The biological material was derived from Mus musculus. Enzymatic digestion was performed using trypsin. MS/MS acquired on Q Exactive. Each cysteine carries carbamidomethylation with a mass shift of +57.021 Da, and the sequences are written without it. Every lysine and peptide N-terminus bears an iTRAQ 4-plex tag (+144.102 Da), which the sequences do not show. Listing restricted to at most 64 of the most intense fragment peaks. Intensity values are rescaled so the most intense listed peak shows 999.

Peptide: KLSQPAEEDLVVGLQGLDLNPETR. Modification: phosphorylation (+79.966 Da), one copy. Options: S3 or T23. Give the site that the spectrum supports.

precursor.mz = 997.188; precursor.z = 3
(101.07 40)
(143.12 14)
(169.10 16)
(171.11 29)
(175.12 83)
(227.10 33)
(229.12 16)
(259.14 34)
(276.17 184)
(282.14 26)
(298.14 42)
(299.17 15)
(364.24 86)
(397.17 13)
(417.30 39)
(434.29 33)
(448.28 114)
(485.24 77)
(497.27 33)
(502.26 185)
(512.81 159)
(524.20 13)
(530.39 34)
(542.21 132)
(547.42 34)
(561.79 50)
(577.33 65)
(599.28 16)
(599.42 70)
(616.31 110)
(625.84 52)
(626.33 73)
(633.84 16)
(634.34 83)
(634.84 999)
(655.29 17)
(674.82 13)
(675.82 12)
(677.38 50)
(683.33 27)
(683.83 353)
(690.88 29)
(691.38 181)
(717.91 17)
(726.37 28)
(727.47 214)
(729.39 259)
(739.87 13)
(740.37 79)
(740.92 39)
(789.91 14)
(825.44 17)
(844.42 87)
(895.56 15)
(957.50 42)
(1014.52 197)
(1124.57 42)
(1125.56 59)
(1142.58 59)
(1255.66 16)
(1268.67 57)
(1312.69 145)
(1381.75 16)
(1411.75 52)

The residue carrying it is S3: KLS(ph)QPAEEDLVVGLQGLDLNPETR. The modification must be on S3, not on T23, to fit b9(2+) at 683.83, y6 at 729.39 and y9 at 1014.52.

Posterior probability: 99%
Peak annotations: 101.07 [imm(Q)] | 143.12 [int(GL-CO)] | 169.10 [int(PA)] | 171.11 [int(GL)] | 175.12 [y1] | 227.10 [int(PE)] | 229.12 [int(DL)] | 259.14 [y2-NH3] | 276.17 [y2] | 298.14 [int(PAE)] | 299.17 [int(GLQ)] | 364.24 [b4-H3PO4(2+)] | 417.30 [b1] | 448.28 [b6-H3PO4(2+)] | 485.24 [y4-NH3] | 497.27 [b6(2+)] | 502.26 [y4] | 512.81 [b7-H3PO4(2+)] | 530.39 [b2] | 542.21 [int(PAEED)] | 561.79 [b7(2+)] | 577.33 [b8-H3PO4(2+)] | 599.28 [y5-NH3] | 599.42 [b3-H3PO4] | 616.31 [y5] | 634.84 [b9-H3PO4(2+)] | 655.29 [int(PAEEDL)] | 674.82 [b9-H2O(2+)] | 683.83 [b9(2+)] | 691.38 [b10-H3PO4(2+)] | 727.47 [b4-H3PO4] | 729.39 [y6] | 740.37 [b10(2+)] | 740.92 [b11-H3PO4(2+)] | 789.91 [b11(2+)] | 825.44 [b4] | 844.42 [y7] | 895.56 [b6-H3PO4] | 957.50 [y8] | 1014.52 [y9] | 1124.57 [y10-H2O] | 1125.56 [y10-NH3] | 1142.58 [y10] | 1255.66 [y11] | 1268.67 [b9-H3PO4] | 1312.69 [y12] | 1381.75 [b10-H3PO4] | 1411.75 [y13]